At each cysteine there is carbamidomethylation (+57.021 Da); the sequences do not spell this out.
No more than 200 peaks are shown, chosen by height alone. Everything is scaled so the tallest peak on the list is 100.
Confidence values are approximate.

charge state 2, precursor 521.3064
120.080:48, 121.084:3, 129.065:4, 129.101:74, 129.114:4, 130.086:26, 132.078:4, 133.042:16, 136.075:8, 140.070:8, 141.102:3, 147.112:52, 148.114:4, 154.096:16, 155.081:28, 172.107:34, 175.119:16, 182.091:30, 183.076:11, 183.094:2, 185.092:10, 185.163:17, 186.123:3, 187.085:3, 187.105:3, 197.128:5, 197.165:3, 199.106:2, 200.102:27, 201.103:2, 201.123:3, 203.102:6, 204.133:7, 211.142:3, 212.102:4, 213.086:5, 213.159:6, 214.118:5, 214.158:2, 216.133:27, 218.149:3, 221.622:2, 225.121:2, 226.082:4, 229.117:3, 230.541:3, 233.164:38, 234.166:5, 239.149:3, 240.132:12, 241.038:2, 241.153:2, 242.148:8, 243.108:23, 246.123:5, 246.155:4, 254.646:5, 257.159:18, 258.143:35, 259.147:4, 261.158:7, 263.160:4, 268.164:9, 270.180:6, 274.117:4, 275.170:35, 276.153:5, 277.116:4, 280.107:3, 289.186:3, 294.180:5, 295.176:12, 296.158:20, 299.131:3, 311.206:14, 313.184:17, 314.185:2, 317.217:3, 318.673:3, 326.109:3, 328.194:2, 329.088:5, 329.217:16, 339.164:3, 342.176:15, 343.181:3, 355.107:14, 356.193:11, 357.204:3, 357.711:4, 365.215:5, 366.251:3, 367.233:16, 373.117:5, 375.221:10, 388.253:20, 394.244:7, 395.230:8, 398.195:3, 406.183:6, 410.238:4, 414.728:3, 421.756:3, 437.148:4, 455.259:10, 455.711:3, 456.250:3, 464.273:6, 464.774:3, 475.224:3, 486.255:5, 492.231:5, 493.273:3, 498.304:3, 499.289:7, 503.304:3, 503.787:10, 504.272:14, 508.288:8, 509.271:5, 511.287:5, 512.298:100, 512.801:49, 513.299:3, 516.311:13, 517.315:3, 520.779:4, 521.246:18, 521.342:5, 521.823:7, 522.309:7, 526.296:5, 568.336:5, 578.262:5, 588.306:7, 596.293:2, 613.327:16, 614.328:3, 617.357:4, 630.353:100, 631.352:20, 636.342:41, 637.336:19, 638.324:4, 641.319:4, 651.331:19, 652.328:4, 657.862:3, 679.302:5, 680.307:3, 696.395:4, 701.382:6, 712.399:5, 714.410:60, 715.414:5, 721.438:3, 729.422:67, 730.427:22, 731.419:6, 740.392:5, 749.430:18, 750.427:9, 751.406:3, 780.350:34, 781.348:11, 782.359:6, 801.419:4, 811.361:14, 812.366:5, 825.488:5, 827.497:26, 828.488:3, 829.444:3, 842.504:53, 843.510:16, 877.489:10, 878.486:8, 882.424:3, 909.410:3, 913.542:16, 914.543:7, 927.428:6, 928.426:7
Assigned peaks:
  147.112 y1
  275.170 y2
  388.253 y3
  516.311 y4
  630.353 y5
  729.422 y6
  365.215 y6++
  842.504 y7
  421.756 y7++
  913.542 y8
  200.102 b2
  313.184 b3
  526.296 b5
  129.101 y1-H2O
  130.086 y1-NH3
  257.159 y2-H2O
  258.143 y2-NH3
  498.304 y4-H2O
  499.289 y4-NH3
  613.327 y5-NH3
  712.399 y6-NH3
  182.091 b2-H2O
  183.076 b2-NH3
  295.176 b3-H2O
  296.158 b3-NH3
  394.244 b4-H2O
  395.230 b4-NH3
  508.288 b5-H2O
  509.271 b5-NH3
  636.342 b6-H2O
  749.430 b7-H2O
  877.489 b8-H2O
  172.107 a2
  512.298 precursor-H2O++
  185.163 int. LV-CO
  186.123 int. VN-CO
  213.159 int. LV
  214.118 int. VN
  242.148 int. QI
  243.108 int. NQ
  342.176 int. VNQ
  356.193 int. NQI
  455.259 int. LVNQ
  148.114 y1 isotope
  183.094 b2-H2O isotope
  201.103 b2 isotope
  259.147 y2-NH3 isotope
  314.185 b3 isotope
  343.181 int. VNQ isotope
  512.801 precursor-H2O++ isotope
  513.299 precursor-H2O++ 2nd isotope
  517.315 y4 isotope
  614.328 y5-NH3 isotope
  631.352 y5 isotope
  730.427 y6 isotope
  750.427 b7-H2O isotope
  843.510 y7 isotope
  878.486 b8-H2O isotope
  914.543 y8 isotope
Assignment: QALVNQIQK (prob. 0.99)
Monoisotopic mass: 1040.5978 Da
Precursor error: +0.4 ppm
From protein: Nuclear pore complex protein 14 (npp-14, Q17602)
Order taken from the database: none

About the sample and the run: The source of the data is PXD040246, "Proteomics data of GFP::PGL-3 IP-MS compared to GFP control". Derived from Caenorhabditis elegans. Conditions of this sample: material: embryos; treatment: heat stress (26 °C); extract: GFP-Trap immunoprecipitation. The proteins underwent trypsin digestion. Instrument: Orbitrap Exploris 480; fragmentation: HCD.